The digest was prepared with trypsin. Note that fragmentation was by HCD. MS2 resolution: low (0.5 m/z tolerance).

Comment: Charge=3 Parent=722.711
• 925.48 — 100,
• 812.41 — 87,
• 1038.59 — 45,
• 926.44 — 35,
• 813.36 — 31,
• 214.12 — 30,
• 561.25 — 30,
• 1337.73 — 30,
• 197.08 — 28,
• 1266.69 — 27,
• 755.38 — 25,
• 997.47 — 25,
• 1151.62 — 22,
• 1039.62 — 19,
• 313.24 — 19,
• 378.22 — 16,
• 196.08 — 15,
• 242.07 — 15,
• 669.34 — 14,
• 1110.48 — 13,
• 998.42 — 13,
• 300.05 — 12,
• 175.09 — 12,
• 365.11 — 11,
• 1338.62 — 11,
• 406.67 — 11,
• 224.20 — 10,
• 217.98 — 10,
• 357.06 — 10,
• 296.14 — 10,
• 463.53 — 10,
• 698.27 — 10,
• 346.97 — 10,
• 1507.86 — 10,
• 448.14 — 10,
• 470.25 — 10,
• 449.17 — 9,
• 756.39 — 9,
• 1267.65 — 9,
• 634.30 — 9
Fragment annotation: y1 +R = 175.09, y3 +C[+57.0215]I = 448.14, y4 +L = 561.25, y5 +H[+57.0215] = 755.38, y5^2+ = 378.22, y6 +G = 812.41, y6^2+ = 406.67, y7 +I = 925.48, y7^2+ = 463.53, y8 +I = 1038.59, y9 +L = 1151.62, y10 +D = 1266.69, y10^2+ = 634.30, y11 +A = 1337.73, y13 +GL = 1507.86, b2 +QL = 242.07, b3 +A = 313.24, b2-H2O = 224.20, b3-NH3 = 296.14, b7-H2O = 698.27, b10-H2O = 997.47, b11-H2O = 1110.48, a2 = 214.12, y5 M+1 = 756.39, y6 M+1 = 813.36, y7 M+1 = 926.44, b10-H2O M+1 = 998.42, y8 M+1 = 1039.62, y10 M+1 = 1267.65, y11 M+1 = 1338.62
Potential peptides:
1. QLAC[+57.0215]GEGLADLIIGH[+57.0215]LC[+57.0215]IR (good, 90%)
Molecular formula: C92H156N28O28S2
Matched intensity: 84%
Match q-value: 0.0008
Observed mass: 2165.111 Da
Order taken from the database: Q1-L2, C4-E6, G7-L8, C17-I18